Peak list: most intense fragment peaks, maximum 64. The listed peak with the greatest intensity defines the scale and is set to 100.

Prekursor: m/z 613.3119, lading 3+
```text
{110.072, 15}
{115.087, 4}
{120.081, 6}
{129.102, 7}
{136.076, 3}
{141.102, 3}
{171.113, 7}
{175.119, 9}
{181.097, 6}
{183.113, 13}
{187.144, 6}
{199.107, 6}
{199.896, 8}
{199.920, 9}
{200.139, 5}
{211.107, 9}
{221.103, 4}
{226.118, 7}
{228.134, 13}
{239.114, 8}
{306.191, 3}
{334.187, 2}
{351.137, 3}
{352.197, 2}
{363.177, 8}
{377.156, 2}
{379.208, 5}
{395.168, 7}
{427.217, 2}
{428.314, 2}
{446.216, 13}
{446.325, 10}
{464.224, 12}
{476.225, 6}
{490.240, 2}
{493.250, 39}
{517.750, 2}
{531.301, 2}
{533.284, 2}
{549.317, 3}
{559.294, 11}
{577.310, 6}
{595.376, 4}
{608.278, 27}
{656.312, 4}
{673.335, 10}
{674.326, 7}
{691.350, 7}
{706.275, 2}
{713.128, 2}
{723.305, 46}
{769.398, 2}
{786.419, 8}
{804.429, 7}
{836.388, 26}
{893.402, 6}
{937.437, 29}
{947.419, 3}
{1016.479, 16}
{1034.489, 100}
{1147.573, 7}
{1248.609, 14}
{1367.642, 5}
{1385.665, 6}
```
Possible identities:
* INPQHTIPTIDDNGFR: 0.99
Theoretical neutral mass: 1836.9119 Da; Organism: Apis mellifera; Stretches of unproven order: I1-N2, P3-H5, G14-F15
Fragment assignments:
```text
{110.072, 15} = immonium H
{115.087, 4} = ?
{120.081, 6} = immonium F
{129.102, 7} = ?
{136.076, 3} = ?
{141.102, 3} = ?
{171.113, 7} = int(PT-CO)
{175.119, 9} = y1+
{181.097, 6} = int(PT-H2O)
{183.113, 13} = ?
{187.144, 6} = ?
{199.107, 6} = int(PT)
{199.896, 8} = ?
{199.920, 9} = ?
{200.139, 5} = a2+
{211.107, 9} = b2-NH3+
{221.103, 4} = int(HT-H2O)
{226.118, 7} = int(PQ)
{228.134, 13} = b2+
{239.114, 8} = int(HT)
{306.191, 3} = ?
{334.187, 2} = int(HTI-H2O)
{351.137, 3} = ?
{352.197, 2} = int(HTI)
{363.177, 8} = int(PQH)
{377.156, 2} = ?
{379.208, 5} = y3+
{395.168, 7} = ?
{427.217, 2} = int(PTID)
{428.314, 2} = ?
{446.216, 13} = ?
{446.325, 10} = ?
{464.224, 12} = int(PQHT)
{476.225, 6} = y4-NH3+
{490.240, 2} = ?
{493.250, 39} = y4+
{517.750, 2} = y9++
{531.301, 2} = ?
{533.284, 2} = ?
{549.317, 3} = ?
{559.294, 11} = ?
{577.310, 6} = int(PQHTI)
{595.376, 4} = ?
{608.278, 27} = y5+
{656.312, 4} = ?
{673.335, 10} = b12++
{674.326, 7} = b6-NH3+
{691.350, 7} = b6+
{706.275, 2} = y6-NH3+
{713.128, 2} = ?
{723.305, 46} = y6+
{769.398, 2} = ?
{786.419, 8} = b7-H2O+
{804.429, 7} = b7+
{836.388, 26} = y7+
{893.402, 6} = ?
{937.437, 29} = y8+
{947.419, 3} = ?
{1016.479, 16} = y9-H2O+
{1034.489, 100} = y9+
{1147.573, 7} = y10+
{1248.609, 14} = y11+
{1367.642, 5} = ?
{1385.665, 6} = ?
```

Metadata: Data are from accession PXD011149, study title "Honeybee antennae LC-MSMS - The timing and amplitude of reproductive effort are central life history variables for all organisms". Species: Apis mellifera. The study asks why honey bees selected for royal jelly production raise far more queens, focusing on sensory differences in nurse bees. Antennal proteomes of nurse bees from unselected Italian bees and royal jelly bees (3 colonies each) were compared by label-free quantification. The protein sample was treated with trypsin for digestion. The data come from Q Exactive.